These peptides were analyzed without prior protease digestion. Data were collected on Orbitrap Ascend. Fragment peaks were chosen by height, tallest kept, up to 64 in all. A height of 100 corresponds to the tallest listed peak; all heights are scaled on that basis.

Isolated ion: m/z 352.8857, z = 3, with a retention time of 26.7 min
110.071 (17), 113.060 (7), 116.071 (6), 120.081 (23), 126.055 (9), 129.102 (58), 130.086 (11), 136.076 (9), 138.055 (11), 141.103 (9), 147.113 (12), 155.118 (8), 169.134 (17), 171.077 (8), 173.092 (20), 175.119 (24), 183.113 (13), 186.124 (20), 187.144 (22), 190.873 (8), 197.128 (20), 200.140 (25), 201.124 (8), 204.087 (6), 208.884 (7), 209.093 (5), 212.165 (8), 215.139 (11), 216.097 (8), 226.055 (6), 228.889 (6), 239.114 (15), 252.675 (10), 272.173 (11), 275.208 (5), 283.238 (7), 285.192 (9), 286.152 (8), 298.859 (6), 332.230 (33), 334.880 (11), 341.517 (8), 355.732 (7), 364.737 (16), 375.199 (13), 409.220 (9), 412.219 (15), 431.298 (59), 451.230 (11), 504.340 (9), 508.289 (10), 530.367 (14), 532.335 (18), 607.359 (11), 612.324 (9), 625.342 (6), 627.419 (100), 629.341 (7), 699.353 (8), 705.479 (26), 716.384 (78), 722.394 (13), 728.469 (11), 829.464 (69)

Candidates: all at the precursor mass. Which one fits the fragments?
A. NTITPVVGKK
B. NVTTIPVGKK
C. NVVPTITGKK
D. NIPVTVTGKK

Choose A, NTITPVVGKK. Totals of matched b and y ions: 9 for A, 4 for B, 3 for C and 4 for D.

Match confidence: 99%
Fragment ions: 129.102 = y1-H2O+ | 130.086 = y1-NH3+ | 147.113 = y1+ | 216.097 = b2+ | 275.208 = y2+ | 285.192 = internal VGK | 332.230 = y3+ | 355.732 = y7-H2O++ | 364.737 = y7++ | 412.219 = b4-H2O+ | 431.298 = y4+ | 530.367 = y5+ | 627.419 = y6+ | 728.469 = y7+